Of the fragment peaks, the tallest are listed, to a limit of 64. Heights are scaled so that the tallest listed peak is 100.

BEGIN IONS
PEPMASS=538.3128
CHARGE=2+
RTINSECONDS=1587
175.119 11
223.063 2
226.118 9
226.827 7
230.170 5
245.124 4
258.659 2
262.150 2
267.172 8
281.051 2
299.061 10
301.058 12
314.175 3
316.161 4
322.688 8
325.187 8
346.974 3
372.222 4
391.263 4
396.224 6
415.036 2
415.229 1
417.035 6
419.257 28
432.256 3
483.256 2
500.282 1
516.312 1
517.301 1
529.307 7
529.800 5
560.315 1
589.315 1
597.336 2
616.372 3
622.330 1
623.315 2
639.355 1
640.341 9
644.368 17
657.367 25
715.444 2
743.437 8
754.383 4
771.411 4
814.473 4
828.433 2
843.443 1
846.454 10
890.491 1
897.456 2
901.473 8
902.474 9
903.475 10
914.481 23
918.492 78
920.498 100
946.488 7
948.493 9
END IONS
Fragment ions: 175.119: y1 +R; 262.150: y2 +S; 432.256: y4 +VA; 560.315: y5 +Q; 657.367: y6 +P; 419.257: b1 +(tmtpro)-N; 516.312: b2 +P; 644.368: b3 +Q; 743.437: b4 +V; 814.473: b5 +A; 245.124: y2-NH3; 316.161: y3-NH3; 415.229: y4-NH3; 639.355: y6-H2O; 640.341: y6-NH3; 391.263: a1; 616.372: a3; 715.444: a4; 529.307: precursor-H2O++; 529.800: precursor-NH3++; 325.187: internal PQV; 396.224: internal PQVA; 483.256: internal PQVAS
Potential peptides:
#1 (tmtpro)-NPQVASR: confident
Modified residues: a TMTpro tag on the N-terminus
Elemental formula: C39[13C]7H79N13[15N]2O14
Error: +0.4 ppm
Backbone bonds with an ion: 6 of 6
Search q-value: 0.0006
Protein's organism: Bdellovibrio bacteriovorus

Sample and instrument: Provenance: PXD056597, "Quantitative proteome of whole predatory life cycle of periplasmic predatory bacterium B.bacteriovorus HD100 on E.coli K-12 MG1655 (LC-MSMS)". Sample source (organism): Bdellovibrio bacteriovorus HD100. Sample details: strain: HD100 and K-12 MG1655; material: cell pellet; genotype: wild type; medium: Ca/HEPES buffer. Cleaved with trypsin. The instrument used was Orbitrap Fusion Lumos.